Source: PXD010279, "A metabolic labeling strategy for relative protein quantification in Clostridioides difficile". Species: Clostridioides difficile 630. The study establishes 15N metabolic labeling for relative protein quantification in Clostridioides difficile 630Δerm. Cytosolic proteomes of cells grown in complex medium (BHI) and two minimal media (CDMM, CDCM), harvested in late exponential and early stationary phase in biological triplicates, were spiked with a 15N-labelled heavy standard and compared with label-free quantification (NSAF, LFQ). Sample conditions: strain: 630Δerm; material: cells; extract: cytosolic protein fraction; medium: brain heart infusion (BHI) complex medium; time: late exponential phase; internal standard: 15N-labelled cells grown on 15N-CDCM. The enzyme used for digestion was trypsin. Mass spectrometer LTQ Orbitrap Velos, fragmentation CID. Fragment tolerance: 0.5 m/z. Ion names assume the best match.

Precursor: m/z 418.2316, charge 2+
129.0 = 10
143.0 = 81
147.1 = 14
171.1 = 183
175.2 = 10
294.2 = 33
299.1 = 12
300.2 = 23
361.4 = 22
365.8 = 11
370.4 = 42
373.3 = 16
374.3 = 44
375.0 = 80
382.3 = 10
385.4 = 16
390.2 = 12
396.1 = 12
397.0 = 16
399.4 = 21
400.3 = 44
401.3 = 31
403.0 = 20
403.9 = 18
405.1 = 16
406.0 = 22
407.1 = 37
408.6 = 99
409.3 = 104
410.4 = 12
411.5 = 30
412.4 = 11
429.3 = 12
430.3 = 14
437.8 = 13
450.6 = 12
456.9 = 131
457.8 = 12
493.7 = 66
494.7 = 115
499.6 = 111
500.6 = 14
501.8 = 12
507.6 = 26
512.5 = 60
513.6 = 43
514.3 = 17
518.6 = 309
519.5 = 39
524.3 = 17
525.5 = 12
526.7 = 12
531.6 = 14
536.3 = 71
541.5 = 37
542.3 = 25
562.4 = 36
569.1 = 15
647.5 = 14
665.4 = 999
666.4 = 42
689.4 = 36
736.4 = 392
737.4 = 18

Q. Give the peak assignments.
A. 294.2: y2, 536.3: y4, 665.4: y5, 736.4: y6, 171.1: b2, 300.2: b3, 542.3: b5, 689.4: b6, 143.0: a2, 409.3: p-H2O++, 666.4: y5 M+1, 737.4: y6 M+1

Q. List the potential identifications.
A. VAEEIFK
Conf.: high
Competing matches: nothing close

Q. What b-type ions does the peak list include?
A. b2, b3, b5 and b6.

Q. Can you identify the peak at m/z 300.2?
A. The annotation at m/z 300.2 is b3, which stands for the first 3 residues (VAE), charge 1+.

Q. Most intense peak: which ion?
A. Ion y5 is the peak at m/z 665.4: the last 5 residues (EEIFK), charge 1+.